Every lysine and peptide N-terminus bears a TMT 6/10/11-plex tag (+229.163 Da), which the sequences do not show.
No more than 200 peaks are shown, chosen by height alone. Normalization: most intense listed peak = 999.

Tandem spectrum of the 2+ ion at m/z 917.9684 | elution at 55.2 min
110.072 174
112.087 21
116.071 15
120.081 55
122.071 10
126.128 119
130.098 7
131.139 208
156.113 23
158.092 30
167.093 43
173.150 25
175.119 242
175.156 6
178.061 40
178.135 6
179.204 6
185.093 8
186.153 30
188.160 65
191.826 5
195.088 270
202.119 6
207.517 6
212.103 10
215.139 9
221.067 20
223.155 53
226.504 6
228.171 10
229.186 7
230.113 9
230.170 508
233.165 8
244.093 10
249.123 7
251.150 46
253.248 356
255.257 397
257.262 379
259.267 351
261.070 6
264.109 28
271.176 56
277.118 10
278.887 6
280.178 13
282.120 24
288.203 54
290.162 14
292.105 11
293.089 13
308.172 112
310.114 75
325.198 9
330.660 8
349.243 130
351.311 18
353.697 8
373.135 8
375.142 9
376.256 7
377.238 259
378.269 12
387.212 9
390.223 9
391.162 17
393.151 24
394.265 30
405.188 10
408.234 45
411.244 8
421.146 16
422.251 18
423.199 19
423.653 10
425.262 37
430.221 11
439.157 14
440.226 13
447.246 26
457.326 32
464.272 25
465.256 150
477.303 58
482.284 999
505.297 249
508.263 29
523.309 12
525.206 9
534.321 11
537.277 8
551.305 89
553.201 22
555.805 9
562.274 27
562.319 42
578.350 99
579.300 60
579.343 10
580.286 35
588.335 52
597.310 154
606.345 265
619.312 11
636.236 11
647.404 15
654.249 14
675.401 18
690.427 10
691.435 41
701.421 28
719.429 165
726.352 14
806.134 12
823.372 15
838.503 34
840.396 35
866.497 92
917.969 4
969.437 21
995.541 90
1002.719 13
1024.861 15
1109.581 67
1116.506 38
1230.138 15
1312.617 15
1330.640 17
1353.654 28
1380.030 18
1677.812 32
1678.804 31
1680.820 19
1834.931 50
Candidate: FQTLFENEN[Deamidated]GHIR (firm)
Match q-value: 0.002; Residues the ladder does not order: none
Explained peaks: immonium H at 110.072; immonium R-NH3 at 112.087; immonium F at 120.081; tag reporter at 126.128; tag reporter at 131.139; y_1-NH3 at 158.092; int(GH-CO) at 167.093; y_1 at 175.119; int(GH) at 195.088; int(QT-CO) at 202.119; int(QT-H2O) at 212.103; int(TL) at 215.139; int(HI-CO) at 223.155; int(QT) at 230.113; whole tag at 230.170; int(EN) at 244.093; int(FE-CO) at 249.123; int(HI) at 251.150; y_2-NH3 at 271.176; int(FE) at 277.118; y_2 at 288.203; int(GHI) at 308.172; int(N[Deamidated]GH) at 310.114; a_1 at 349.243; int(ENE) at 373.135; b_1 at 377.238; int(FEN) at 391.162; y_3-NH3 at 408.234; int(N[Deamidated]GHI) at 423.199; y_3 at 425.262; int(EN[Deamidated]GH) at 439.157; y_4-H2O at 464.272; y_4-NH3 at 465.256; a_2 at 477.303; y_4 at 482.284; b_2 at 505.297; a_3 at 578.350; y_5-NH3 at 580.286; b_3-H2O at 588.335; y_5 at 597.310; b_3 at 606.345; a_4 at 691.435; b_4-H2O at 701.421; b_4 at 719.429; y_6 at 726.352; y_7-NH3 at 823.372; a_5 at 838.503; y_7 at 840.396; b_5 at 866.497; p++ at 917.969; y_8 at 969.437; b_6 at 995.541; b_7 at 1109.581; y_9 at 1116.506; y_11-H2O at 1312.617; y_11 at 1330.640; b_9 at 1353.654; p at 1834.931

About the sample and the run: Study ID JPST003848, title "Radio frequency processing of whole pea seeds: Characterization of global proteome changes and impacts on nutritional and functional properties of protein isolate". Organism: Lathyrus oleraceus subsp. oleraceus. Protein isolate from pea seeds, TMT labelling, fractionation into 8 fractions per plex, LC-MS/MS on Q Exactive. Digested with trypsin. Note that the instrument was Q Exactive.